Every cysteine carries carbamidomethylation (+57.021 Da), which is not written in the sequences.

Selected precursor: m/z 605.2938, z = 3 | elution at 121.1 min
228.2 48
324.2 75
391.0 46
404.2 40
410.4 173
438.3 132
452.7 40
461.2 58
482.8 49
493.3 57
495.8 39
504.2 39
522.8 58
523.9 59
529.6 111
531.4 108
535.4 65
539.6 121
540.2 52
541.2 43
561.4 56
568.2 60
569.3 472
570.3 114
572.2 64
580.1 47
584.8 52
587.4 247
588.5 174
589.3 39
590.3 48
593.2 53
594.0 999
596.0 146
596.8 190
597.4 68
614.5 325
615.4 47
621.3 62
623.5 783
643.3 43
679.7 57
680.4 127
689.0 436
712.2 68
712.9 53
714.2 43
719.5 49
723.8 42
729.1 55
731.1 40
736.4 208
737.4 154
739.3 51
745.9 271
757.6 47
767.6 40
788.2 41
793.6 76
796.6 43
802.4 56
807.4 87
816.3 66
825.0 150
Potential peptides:
* (-17.03)-QVLNMPNLNADQRNGF, 0.99
PTMs: cyclisation to pyroglutamate on the N-terminus | Formula: C77H120N24O25S | Monoisotopic mass: 1812.8577 Da | Error: +1.0 ppm | Bonds covered: 10 of 15 | Protein: Immunoglobulin G-binding protein A (spa, P38507) | Location: 49-64 | Taxon: Staphylococcus aureus
What each peak is:
m/z 324.2: b(3)
m/z 438.3: b(4)
m/z 461.2: y(8)^2+
m/z 493.3: y(4)
m/z 569.3: b(5)
m/z 570.3: b(5) iso1
m/z 614.5: y(11)-18^2+
m/z 621.3: y(5)
m/z 623.5: y(11)^2+
m/z 689.0: y(12)^2+
m/z 736.4: y(6)
m/z 745.9: y(13)^2+
m/z 802.4: y(14)^2+
m/z 807.4: y(7)
m/z 825.0: b(15)^2+

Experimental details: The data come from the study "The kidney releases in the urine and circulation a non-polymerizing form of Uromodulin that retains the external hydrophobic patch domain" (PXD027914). The sample was obtained from Homo sapiens. Recorded for this sample: method: Orbitrap Fusion Lumos, chymotrypsin digest, CID. The sample was digested using chymotrypsin. For these spectra the fragmentation method was CID. Low-resolution MS/MS; allow 0.5 m/z on fragment masses.